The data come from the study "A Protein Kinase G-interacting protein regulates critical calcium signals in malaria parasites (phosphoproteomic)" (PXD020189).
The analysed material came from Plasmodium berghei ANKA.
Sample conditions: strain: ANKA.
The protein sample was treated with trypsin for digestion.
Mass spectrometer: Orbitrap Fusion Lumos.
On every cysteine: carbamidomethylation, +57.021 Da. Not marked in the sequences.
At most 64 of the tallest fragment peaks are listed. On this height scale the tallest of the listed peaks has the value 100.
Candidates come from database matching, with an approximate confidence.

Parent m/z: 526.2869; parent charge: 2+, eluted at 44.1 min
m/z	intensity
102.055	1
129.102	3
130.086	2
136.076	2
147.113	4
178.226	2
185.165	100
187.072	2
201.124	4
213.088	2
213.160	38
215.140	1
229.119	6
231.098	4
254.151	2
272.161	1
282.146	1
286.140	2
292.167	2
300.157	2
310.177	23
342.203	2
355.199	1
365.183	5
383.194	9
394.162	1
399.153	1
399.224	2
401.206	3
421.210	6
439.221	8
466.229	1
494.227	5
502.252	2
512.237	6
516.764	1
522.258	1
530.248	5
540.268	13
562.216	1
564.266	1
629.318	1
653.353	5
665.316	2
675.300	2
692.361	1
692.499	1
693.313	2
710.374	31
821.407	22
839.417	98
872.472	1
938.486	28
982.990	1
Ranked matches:
#1 IVEGLTEYK [99%]
Mods: none | Calculated mass: 1050.5597 Da | Backbone bonds with an ion: 8 of 8 | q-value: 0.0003 | Taxon: Plasmodium berghei | Order not fixed by the main ion series: none
Annotated peaks: Imm-E = 102.06 | y1-18 = 129.10 | y1-17 = 130.09 | Imm-Y = 136.08 | y1 = 147.11 | a2 = 185.17 | int EG = 187.07 | int VE-28 = 201.12 | int TE-18 = 213.09 | b2 = 213.16 | int LT = 215.14 | int VE = 229.12 | int TE = 231.10 | int GLT-18 = 254.15 | int GLT = 272.16 | int EGL-18 = 282.15 | int VEG = 286.14 | y2-18 = 292.17 | int EGL = 300.16 | y2 = 310.18 | b3 = 342.20 | int TEY = 394.16 | b4 = 399.22 | int EGLT = 401.21 | y3-18 = 421.21 | y3 = 439.22 | y4-18 = 522.26 | y4 = 540.27 | y5 = 653.35 | y6-18 = 692.36 | y6 = 710.37 | y7-18 = 821.41 | y7 = 839.42 | y8 = 938.49